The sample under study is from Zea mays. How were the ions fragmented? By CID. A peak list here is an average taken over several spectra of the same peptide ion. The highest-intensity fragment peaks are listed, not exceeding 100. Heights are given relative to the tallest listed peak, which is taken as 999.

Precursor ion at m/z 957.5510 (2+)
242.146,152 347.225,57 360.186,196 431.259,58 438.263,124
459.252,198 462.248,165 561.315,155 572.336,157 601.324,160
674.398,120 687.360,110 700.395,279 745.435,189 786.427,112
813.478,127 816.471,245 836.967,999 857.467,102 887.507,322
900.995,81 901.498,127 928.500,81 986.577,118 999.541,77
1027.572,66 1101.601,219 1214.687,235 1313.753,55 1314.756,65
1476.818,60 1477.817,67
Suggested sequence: IQPVYVIDVAAAIVN[Deamidated]SLK
Certainty: 99%
Modified residues: deamidation on N15
Explained intensity: 93%
Backbone bonds with an ion: 14 of 17
Identified fragments: b2+ (242.15), y3+ (347.23), internal-PVY (360.19), b4+ (438.26), internal-PVYV (459.25), y4+ (462.25), y5+ (561.32), internal-PVYVI (572.34), b5+ (601.32), y6+ (674.40), internal-PVYVID (687.36), b6+ (700.40), y7+ (745.44), b7+ (813.48), y8+ (816.47), y16++ (836.97), y9+ (887.51), y17++ (901.00), y17++ isotope (901.50), b8+ (928.50), y10+ (986.58), b9+ (1027.57), y11+ (1101.60), y12+ (1214.69), y13+ (1313.75), y13+ isotope (1314.76), y14+ (1476.82), y14+ isotope (1477.82)